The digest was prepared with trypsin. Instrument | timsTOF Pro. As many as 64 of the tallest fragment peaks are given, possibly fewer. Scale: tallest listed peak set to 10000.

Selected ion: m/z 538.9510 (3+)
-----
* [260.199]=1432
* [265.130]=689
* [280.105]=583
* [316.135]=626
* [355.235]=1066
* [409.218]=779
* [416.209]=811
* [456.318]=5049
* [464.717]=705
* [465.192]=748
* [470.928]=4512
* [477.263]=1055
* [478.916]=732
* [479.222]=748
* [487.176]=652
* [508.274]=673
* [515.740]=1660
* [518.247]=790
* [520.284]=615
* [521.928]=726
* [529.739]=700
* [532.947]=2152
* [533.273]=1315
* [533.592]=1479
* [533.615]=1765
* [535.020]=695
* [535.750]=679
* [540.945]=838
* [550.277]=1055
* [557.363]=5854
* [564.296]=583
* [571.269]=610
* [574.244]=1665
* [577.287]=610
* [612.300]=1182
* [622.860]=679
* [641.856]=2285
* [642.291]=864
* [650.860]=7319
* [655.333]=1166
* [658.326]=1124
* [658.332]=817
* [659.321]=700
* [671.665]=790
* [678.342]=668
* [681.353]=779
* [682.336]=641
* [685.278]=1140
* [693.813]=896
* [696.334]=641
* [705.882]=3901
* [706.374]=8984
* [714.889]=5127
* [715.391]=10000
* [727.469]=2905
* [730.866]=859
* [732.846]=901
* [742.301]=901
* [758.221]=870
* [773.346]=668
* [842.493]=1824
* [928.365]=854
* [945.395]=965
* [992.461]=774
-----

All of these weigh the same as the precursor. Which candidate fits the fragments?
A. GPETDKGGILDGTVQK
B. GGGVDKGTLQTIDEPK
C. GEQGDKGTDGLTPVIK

C (GEQGDKGTDGLTPVIK).

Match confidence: 0.99
Labelled peaks: 260.199 y2, 456.318 y4, 557.363 y5, 727.469 y7, 842.493 y8, 650.860 y13++, 714.889 y14++, 487.176 b5, 773.346 b8, 945.395 b10, 529.739 b11++, 355.235 y7-H2O++, 641.856 y13-H2O++, 705.882 y14-H2O++, 706.374 y14-NH3++, 928.365 b10-NH3, 571.269 b12-H2O++, 532.947 precursor-H2O+++, 533.273 precursor-NH3+++